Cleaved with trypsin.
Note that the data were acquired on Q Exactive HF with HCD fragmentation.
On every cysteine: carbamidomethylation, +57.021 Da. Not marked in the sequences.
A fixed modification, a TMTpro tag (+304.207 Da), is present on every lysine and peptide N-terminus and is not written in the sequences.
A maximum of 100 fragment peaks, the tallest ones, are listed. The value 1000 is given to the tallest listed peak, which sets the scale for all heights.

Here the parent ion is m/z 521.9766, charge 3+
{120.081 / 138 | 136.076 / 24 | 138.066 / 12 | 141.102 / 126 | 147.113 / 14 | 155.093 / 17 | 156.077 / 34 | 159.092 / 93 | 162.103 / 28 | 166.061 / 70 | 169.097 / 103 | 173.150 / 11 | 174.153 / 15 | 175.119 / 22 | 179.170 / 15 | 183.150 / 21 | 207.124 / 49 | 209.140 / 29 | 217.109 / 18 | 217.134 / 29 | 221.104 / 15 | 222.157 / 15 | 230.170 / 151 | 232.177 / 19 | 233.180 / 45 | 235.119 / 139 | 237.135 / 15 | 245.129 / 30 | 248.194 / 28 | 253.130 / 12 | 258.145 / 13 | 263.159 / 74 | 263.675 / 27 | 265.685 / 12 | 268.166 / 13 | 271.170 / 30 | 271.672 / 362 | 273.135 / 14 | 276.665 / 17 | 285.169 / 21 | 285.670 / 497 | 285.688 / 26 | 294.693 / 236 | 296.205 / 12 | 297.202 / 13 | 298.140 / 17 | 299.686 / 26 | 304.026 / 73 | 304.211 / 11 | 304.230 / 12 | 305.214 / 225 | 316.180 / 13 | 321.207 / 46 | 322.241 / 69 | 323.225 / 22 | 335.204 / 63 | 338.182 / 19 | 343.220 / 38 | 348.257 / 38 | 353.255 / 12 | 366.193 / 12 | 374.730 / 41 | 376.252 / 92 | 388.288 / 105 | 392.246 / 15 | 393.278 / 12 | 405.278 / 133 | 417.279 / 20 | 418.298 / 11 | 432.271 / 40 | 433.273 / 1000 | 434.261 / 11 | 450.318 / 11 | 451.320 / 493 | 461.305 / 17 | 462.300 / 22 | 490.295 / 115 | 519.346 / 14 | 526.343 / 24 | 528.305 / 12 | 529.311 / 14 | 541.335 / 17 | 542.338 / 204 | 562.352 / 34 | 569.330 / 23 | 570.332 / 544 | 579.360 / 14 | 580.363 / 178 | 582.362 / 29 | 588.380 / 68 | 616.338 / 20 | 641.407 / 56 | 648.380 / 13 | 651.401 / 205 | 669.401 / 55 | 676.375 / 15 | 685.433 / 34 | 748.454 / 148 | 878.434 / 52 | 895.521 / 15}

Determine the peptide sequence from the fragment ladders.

The neutral mass of the precursor (m/z 521.9766, 3+) is 1562.908 Da.

Reading from the C-terminal end, the y series starts at water plus a proton (19.018):
y1 451.320: +432.302 = K(+304.21)
y2 580.363: +129.043 = E
y3 651.401: +71.038 = A
y4 748.454: +97.053 = P
y5 895.521: +147.067 = F
The last y ion falls 668.39 short of MH+, which corresponds to a stretch that the mass alone does not identify

Take a proton (1.007) as the start and read the b series from the N-terminus:
b1 433.273: +432.266 = Q with the terminal +304.21
b2 570.332: +137.059 = H
b3 669.401: +99.069 = V

The matching peptide is QHVFPAEK; 1562.907 Da is its calculated mass.

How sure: 99%
Annotation: {"433.273": "b1", "570.332": "b2", "285.670": "b2(2+)", "451.320": "y1", "305.214": "tag ion", "651.401": "y3", "542.338": "a2", "580.363": "y2", "748.454": "y4", "120.081": "Imm-F", "405.278": "a1", "141.102": "int PA-28", "169.097": "int PA", "335.204": "b3(2+)", "641.407": "a3", "669.401": "b3", "374.730": "y4(2+)", "562.352": "y2-18", "245.129": "int FP", "217.134": "int FP-28", "209.140": "int HV-28", "298.140": "int PAE", "276.665": "b2-18(2+)", "237.135": "int HV", "895.521": "y5"}